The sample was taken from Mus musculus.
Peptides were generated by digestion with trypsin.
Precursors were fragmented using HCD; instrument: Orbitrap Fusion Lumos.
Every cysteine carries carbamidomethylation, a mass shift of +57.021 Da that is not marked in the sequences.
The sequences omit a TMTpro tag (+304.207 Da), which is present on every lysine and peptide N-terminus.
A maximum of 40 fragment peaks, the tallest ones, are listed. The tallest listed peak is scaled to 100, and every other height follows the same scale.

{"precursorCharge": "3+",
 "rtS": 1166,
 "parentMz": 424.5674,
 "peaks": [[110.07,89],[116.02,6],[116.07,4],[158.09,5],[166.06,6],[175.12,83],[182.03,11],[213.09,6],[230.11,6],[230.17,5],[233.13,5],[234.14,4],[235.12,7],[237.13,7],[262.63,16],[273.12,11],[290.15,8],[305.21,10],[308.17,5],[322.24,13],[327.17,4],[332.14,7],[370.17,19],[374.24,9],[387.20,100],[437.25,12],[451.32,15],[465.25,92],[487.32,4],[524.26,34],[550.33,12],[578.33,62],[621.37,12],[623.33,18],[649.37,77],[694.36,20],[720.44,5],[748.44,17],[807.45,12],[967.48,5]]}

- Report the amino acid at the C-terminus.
  Arginine, symbol R.

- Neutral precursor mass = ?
  (m/z − 1.00728) × 3 = 1270.680 Da.

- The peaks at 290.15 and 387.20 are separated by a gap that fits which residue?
  The match is proline (P): gap 97.05, residue mass 97.05.

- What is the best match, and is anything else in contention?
  CLAVHPDR, firm, 99%

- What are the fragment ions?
  y1 at 175.12; y2 at 290.15; y3 at 387.20; y4 at 524.26; y4++ at 262.63; y5 at 623.33; y6 at 694.36; y7 at 807.45; b1 at 465.25; b2 at 578.33; b3 at 649.37; b4 at 748.44; y1-NH3 at 158.09; y2-NH3 at 273.12; y3-NH3 at 370.17; a1 at 437.25; a2 at 550.33; a3 at 621.37; a4 at 720.44; internal PD at 213.09; internal HP at 235.12; internal VH at 237.13; internal AVH at 308.17; Imm-H at 110.07; tag ion at 305.21

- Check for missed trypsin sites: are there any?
  There are none.

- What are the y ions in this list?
  y1, y2, y3, y4, y5, y6 and y7.

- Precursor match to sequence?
  The computed m/z is 424.5665; the error is therefore +2.1 ppm.